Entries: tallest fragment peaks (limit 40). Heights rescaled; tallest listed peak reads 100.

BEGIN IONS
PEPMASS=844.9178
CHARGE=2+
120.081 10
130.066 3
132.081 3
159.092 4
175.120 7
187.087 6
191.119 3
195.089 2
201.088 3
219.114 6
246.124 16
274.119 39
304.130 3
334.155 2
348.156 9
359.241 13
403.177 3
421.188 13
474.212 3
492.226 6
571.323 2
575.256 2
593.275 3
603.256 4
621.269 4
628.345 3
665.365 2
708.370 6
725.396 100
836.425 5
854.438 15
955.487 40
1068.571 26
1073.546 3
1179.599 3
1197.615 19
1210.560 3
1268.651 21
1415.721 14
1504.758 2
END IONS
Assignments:
- 175.120: y1+
- 359.241: y3+
- 571.323: y5+
- 628.345: y6+
- 725.396: y7+
- 854.438: y8+
- 955.487: y9+
- 1068.571: y10+
- 1197.615: y11+
- 1268.651: y12+
- 1415.721: y13+
- 708.370: y13++
- 274.119: b2+
- 421.188: b3+
- 492.226: b4+
- 621.269: b5+
- 836.425: y8-H2O+
- 1179.599: y11-H2O+
- 403.177: b3-H2O+
- 474.212: b4-H2O+
- 603.256: b5-H2O+
- 246.124: a2+
- 593.275: a5+
- 191.119: internal-FA-CO
- 201.088: internal-AE
- 219.114: internal-FA
- 334.155: internal-WF
- 348.156: internal-FAE
- 120.081: imm(F)
- 159.092: imm(W)
ID: SWFAELTEPGPDALR - confident
Mods: none; Calculated mass: 1687.8206 Da; Mass error: +0.3 ppm; Intensity explained: 93%; Backbone bonds with an ion: 11 of 14; Protein: DUF885 domain-containing protein (SRIMR7_37235, A0ABY3ZEA7); Order not fixed by the main ion series: S1-W2, P11-D12, A13-L14

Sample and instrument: Taxon: Streptomyces rimosus subsp. rimosus. Recorded for this sample: material: cells. Proteins were digested with trypsin. Recorded on Q Exactive HF. The peak lists were processed by MaxQuant, which moves fragments of known charge to their 1+ m/z.